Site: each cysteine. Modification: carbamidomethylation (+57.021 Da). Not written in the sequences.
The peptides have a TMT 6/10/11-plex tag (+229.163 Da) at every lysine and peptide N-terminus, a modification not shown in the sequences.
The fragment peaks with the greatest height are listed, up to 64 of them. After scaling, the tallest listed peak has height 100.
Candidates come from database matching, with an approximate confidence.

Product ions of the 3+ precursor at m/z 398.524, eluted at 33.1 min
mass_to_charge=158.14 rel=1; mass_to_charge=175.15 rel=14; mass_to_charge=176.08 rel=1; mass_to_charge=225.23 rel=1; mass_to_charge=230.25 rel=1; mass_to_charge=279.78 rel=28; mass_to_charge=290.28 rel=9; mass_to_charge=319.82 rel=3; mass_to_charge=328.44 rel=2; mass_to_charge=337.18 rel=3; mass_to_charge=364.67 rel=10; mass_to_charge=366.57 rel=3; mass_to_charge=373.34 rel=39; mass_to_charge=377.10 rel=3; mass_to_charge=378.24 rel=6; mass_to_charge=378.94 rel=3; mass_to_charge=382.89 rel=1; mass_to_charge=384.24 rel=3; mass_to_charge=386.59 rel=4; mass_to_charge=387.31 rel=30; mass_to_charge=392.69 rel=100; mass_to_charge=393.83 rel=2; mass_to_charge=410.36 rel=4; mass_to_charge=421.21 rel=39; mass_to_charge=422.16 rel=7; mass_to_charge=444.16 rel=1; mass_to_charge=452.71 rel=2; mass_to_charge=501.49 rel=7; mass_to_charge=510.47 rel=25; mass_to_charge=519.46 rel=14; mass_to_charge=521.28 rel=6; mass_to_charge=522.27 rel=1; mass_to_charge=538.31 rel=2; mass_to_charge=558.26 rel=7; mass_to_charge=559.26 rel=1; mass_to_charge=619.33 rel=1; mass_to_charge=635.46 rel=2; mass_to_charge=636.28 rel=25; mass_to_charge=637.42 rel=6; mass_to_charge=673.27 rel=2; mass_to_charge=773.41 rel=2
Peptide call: YQDHMDR
Estimated probability: 0.99
Modified residues: only the fixed ones; Molecular formula: C47[13C]4H77N14[15N]O16S; Theoretical neutral mass: 1192.5498 Da; Bond coverage: 5 of 6; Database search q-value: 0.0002; Taxon: Paratrimastix pyriformis; Measured neutral mass: 1192.550 Da
Labelled peaks: 175.15 y1, 279.78 y4++, 290.28 y2, 337.18 y5++, 378.24 b4-H2O++, 387.31 b4++, 392.69 precursor-H2O+++, 421.21 y3, 422.16 y3 isotope, 452.71 b5++, 510.47 b6++, 521.28 b2, 522.27 b2 isotope, 558.26 y4, 559.26 y4 isotope, 636.28 b3, 637.42 b3 isotope, 673.27 y5, 773.41 b4

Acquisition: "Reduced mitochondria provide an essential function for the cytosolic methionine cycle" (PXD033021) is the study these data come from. The sample was prepared from Paratrimastix pyriformis. Sample details: material: cells; tmt channels: differential centrifugation subcellular fractions (LOPIT). Digested with trypsin. MS2 spectra: CID, acquired on Orbitrap Fusion. Fragment masses are of low resolution, good to about 0.5 m/z.